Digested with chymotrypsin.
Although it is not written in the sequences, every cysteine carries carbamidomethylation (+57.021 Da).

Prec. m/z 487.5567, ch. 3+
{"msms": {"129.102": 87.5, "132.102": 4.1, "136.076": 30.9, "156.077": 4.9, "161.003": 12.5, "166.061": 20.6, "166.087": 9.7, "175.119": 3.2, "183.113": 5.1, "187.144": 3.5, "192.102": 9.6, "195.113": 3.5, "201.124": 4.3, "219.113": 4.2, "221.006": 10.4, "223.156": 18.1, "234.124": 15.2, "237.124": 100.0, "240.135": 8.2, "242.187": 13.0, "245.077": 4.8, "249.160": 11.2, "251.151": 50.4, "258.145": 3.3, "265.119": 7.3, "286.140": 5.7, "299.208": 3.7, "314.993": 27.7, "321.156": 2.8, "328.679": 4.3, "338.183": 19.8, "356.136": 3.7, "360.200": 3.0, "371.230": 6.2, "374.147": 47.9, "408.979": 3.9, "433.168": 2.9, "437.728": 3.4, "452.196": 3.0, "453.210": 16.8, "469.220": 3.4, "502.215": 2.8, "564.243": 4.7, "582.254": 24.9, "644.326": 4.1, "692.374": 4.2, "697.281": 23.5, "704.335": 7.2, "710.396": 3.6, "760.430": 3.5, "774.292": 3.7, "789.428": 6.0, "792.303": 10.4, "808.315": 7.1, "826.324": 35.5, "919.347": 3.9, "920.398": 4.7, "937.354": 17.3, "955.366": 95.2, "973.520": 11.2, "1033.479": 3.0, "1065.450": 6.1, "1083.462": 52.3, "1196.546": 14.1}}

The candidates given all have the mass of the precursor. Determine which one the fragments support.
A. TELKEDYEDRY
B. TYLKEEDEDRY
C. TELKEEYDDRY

Final answer: B, TYLKEEDEDRY. For the b and y ions, the match counts are 3 for A, 9 for B and 2 for C.

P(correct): 99%
Peak annotations:
mz,ion
136.076,imm Y
237.124,a2
240.135,int. KE-H2O
242.187,int. LK
245.077,int. ED
258.145,int. KE
265.119,b2
321.156,y2-NH3
338.183,y2
371.230,int. LKE
453.210,y3
502.215,int. KEED
564.243,y4-H2O
582.254,y4
697.281,y5
808.315,y6-H2O
826.324,y6
937.354,y7-H2O
955.366,y7
1065.450,y8-H2O
1083.462,y8
1196.546,y9